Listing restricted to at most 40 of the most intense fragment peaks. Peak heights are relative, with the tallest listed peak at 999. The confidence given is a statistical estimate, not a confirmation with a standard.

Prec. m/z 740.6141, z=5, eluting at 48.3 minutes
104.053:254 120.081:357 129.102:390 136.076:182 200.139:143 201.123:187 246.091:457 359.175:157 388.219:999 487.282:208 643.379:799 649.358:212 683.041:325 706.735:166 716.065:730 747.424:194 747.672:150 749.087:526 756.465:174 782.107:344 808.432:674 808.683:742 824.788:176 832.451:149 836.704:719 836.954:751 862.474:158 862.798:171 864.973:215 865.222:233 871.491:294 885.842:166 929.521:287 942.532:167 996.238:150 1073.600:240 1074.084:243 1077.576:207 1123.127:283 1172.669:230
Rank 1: LSPPNLKTRVSQVIHDFNVVVIDGGAADLGVVPGSK (very likely, 90%)
Modifications: none
Precursor mass error: +5.0 ppm
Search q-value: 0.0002
Protein: Uncharacterized protein (Amuc_1229, B2URG9)
Protein positions: 174-209
Explained peaks: 388.22 -> y_4; 487.28 -> y_5; 643.38 -> y_7; 756.47 -> y_8; 871.49 -> y_9; 942.53 -> y_10; 201.12 -> b_2; 683.04 -> b_18+++; 1073.60 -> b_19++; 716.07 -> b_19+++; 1123.13 -> b_20++; 749.09 -> b_20+++; 1172.67 -> b_21++; 782.11 -> b_21+++; 129.10 -> y_1-H2O; 120.08 -> Imm-F

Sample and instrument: The sample under study is from Akkermansia muciniphila ATCC BAA-835. The sample: strain: MucT (ATCC BAA-835); material: cells; medium: basal medium; treatment: vehicle control; time: 12 h. enzyme=trypsin. Instrument = Orbitrap Exploris 480; fragmentation = HCD.